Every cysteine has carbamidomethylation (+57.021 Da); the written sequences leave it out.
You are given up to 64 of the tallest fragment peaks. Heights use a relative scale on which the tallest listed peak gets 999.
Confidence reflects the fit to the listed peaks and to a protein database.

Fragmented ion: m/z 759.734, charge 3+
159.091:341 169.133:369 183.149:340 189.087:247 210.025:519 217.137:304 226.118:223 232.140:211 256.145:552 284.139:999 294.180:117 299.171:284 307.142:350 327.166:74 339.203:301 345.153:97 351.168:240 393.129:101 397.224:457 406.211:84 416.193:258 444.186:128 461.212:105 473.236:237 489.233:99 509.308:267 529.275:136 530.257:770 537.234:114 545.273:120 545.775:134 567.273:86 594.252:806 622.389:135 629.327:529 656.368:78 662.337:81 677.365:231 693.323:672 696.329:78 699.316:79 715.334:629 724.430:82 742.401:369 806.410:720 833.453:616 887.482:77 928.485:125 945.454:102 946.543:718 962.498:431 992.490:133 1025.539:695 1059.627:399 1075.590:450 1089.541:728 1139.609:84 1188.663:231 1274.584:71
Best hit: TSYSKPIQGLLPWLVGGEM(+15.99)GK
Match confidence: 0.99
Mods: oxidation on M19; Monoisotopic mass: 2276.1875 Da; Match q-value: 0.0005; Organism: Salmo salar; Precursor neutral mass: 2276.180 Da; Order not fixed by the main ion series: T1-S2, Y3-K5, P6-G9, G17-E18, M19-K21
Ions assigned: 159.09 immonium W; 189.09 b2; 284.14 b5++; 299.17 int. IQG; 339.20 int. PIQ; 351.17 y3; 397.22 int. LPW; 473.24 b9-NH3++; 509.31 int. PIQGL; 530.26 y6-CH4SO; 537.23 y5; 545.27 y10++; 545.78 y10++ M+1; 567.27 b5; 594.25 y6; 622.39 int. PIQGLL; 629.33 y7-CH4SO; 693.32 y7; 806.41 y8; 928.49 y9-CH4SO; 945.45 b9-NH3; 962.50 b9; 992.49 y9; 1025.54 y10-CH4SO; 1075.59 b10; 1089.54 y10; 1188.66 b11

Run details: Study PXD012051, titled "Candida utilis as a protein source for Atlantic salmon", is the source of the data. Species: Salmo salar. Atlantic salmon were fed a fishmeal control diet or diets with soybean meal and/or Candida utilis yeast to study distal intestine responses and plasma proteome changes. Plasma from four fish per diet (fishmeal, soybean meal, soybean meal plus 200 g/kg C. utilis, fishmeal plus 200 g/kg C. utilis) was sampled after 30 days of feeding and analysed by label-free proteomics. Experimental condition: material: blood plasma. Proteolytic enzyme: trypsin. Tandem mass spectra were obtained on Q Exactive.